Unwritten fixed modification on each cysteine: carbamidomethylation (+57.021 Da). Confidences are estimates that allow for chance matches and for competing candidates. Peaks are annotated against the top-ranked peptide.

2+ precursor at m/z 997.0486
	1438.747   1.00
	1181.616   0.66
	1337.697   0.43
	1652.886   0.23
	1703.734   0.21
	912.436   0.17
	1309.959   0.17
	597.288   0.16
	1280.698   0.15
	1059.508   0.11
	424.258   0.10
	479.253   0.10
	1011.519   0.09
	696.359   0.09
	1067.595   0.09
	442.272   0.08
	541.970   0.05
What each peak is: b4-H2O = 424.258 | b4 = 442.272 | y5 = 597.288 | y6 = 696.359 | y8 = 912.436 | y9 = 1011.519 | y11 = 1181.616 | y12 = 1280.698 | y13 = 1337.697 | y14 = 1438.747 | y16 = 1652.886
Proposed peptide: VLQTITGVGLVSEVFSESK
Confidence: confident, 99%
Modifications: none
Elemental formula: C89H149N21O30
Monoisotopic mass: 1992.0779 Da
Cleavages seen: 10 of 18
Observed mass: 1992.083 Da
Order taken from the database: V1-Q3, G9-L10, S12-E13, F15-K19

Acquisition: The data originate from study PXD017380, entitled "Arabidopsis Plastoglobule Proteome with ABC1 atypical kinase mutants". Sample organism: Arabidopsis thaliana. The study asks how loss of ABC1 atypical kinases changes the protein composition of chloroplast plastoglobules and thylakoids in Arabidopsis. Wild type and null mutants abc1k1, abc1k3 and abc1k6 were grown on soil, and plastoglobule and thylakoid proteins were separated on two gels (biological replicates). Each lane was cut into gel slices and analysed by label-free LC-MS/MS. Experimental condition: strain: Col-0; time: 2.5 weeks growth; medium: soil, 16 hour photoperiod. Protease used: trypsin. Measurements were performed with Q Exactive as the instrument.